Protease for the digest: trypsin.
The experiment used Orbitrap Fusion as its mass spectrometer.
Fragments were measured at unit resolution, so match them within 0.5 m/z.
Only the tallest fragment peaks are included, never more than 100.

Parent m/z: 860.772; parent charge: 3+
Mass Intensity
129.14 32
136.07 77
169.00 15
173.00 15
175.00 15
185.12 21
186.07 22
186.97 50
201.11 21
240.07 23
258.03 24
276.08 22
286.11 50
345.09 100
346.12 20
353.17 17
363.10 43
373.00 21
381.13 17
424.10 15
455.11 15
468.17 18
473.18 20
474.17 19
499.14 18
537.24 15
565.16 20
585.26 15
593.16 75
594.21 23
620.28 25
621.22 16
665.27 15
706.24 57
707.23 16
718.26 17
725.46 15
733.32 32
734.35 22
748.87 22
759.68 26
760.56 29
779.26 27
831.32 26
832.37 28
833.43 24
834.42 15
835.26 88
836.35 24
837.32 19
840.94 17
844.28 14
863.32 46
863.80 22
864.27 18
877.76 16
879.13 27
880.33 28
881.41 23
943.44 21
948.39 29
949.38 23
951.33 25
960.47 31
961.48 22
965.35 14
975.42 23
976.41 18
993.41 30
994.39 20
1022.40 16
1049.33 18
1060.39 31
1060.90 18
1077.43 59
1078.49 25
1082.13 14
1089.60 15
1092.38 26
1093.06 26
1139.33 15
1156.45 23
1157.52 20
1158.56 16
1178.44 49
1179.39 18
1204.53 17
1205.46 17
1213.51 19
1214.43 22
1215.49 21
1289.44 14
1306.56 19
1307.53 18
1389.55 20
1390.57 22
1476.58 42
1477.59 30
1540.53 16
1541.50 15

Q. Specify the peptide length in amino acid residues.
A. 23 residues.

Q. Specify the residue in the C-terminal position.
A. Lysine, written K.

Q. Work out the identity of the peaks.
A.
  345.09 y3+
  173.00 y3++
  473.18 y4+
  620.28 y5+
  733.32 y6+
  832.37 y7+
  960.47 y9+
  1089.60 y10+
  1204.53 y11+
  1077.43 y19++
  185.12 b2+
  565.16 b5+
  779.26 b7+
  880.33 b8+
  993.41 b9+
  1156.45 b10+
  1213.51 b11+
  943.44 y9-NH3+
  863.32 b8-NH3+
  975.42 b9-H2O+
  286.11 a3+
  136.07 imm Y
  961.48 y9+ isotope
  994.39 b9+ isotope
  1157.52 b10+ isotope

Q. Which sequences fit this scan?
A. LAENHVDTLYGYDEGAVLFKPTK
Certainty: 99%

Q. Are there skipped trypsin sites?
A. No site was missed.